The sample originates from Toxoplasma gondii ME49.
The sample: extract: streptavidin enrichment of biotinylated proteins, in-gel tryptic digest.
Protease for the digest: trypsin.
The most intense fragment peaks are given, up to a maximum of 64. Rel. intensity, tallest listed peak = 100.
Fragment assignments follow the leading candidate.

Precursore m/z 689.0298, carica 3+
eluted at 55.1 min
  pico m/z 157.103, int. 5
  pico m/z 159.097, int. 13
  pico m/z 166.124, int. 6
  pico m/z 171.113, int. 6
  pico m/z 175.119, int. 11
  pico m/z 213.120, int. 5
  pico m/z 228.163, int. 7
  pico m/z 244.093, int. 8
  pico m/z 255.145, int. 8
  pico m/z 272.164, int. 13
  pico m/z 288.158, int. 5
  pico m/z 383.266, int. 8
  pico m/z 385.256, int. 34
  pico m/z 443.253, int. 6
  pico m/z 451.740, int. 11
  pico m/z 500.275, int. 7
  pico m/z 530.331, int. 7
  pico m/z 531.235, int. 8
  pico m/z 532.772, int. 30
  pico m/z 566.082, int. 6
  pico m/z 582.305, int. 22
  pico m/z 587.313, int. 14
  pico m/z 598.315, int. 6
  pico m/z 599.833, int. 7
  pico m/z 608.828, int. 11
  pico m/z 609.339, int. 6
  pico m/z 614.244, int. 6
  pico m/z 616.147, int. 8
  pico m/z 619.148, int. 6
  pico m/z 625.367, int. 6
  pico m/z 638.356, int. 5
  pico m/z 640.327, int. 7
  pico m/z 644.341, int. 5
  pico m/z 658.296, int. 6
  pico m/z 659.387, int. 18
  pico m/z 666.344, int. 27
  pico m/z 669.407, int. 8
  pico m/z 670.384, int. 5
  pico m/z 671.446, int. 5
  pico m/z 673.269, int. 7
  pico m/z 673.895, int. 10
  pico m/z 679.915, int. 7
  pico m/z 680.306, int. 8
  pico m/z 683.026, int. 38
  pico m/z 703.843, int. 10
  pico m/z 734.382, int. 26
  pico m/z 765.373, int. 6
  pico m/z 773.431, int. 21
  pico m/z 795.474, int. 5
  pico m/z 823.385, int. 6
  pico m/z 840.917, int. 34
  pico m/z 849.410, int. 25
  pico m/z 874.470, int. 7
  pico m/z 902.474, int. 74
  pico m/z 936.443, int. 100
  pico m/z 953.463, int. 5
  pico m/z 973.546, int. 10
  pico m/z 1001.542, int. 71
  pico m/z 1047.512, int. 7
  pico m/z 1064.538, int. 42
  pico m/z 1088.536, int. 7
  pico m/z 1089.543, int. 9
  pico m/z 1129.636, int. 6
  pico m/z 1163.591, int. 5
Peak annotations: 175.12 is y1 +R | 385.26 is y3 +LP | 587.31 is y5 +SD | 734.38 is y6 +F | 849.41 is y7 +D | 936.44 is y8 +S | 1064.54 is y9 +K | 532.77 is y9++ | 582.31 is y10++ +V | 703.84 is y12++ +NE | 659.39 is b5 | 773.43 is b6 +N | 902.47 is b7 +E | 451.74 is b7++ | 1001.54 is b8 +V | 1129.64 is b9 +K | 666.34 is b11++ +SD | 840.92 is b14++ +FSD | 255.15 is y2-NH3 | 1047.51 is y9-NH3 | 599.83 is b10-H2O++ | 973.55 is a8 | 683.03 is precursor-H2O+++ | 244.09 is int(EN)
Best candidate: RLIFENEVKSDFSDLPR
Chance of being right: 99%
Mods: none
Theoretical neutral mass: 2064.0640 Da
Error: +1.7 ppm
Matched intensity: 71%
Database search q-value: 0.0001
Protein: Acetyl-CoA carboxylase ACC1 (ACC1, S8FE00)
Taxon: Toxoplasma gondii